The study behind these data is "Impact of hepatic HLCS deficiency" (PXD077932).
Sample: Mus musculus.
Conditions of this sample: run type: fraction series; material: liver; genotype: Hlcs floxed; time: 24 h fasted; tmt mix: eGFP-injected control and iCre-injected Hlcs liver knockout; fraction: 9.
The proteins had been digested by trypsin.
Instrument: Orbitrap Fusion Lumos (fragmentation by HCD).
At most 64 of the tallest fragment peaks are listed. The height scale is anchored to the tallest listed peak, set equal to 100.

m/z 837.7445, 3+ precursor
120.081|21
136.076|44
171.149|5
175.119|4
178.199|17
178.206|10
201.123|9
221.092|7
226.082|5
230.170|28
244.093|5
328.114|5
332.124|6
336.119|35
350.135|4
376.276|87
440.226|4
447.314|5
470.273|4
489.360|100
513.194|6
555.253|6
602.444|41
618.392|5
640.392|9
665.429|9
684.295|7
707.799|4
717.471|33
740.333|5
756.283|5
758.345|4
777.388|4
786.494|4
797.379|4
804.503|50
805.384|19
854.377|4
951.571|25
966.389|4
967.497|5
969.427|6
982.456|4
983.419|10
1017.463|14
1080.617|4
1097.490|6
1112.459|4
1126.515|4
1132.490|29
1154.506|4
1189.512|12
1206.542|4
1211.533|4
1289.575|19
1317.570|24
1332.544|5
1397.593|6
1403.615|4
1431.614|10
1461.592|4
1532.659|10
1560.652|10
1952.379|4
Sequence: YGDLEARPDDGQNEFSDIIK[+229.1629]
Certainty: very strong
Other candidates: none
Elemental formula: C106[13C]4H168N27[15N]O39
Monoisotopic mass: 2510.2128 Da
Explained intensity: 79%
Bonds covered: 15 of 19
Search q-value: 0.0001
Neutral mass: 2510.212 Da
Peak annotations:
120.08	F immonium
136.08	Y immonium
221.09	b2
226.08	internal NE-H2O
230.17	tag ion
244.09	internal NE
328.11	internal PDD
332.12	internal FSD-H2O
336.12	b3
350.14	internal FSD
376.28	y1
440.23	internal ARPD
470.27	internal LEAR
489.36	y2
513.19	internal PDDGQ
602.44	y3
707.80	b13-NH3++
717.47	y4
777.39	a7
786.49	y5-H2O
804.50	y5
805.38	b7
951.57	y6
967.50	y15++
1017.46	b9
1080.62	y7
1132.49	b10
1189.51	b11
1289.58	a12
1317.57	b12
1403.62	a13
1431.61	b13
1532.66	a14
1560.65	b14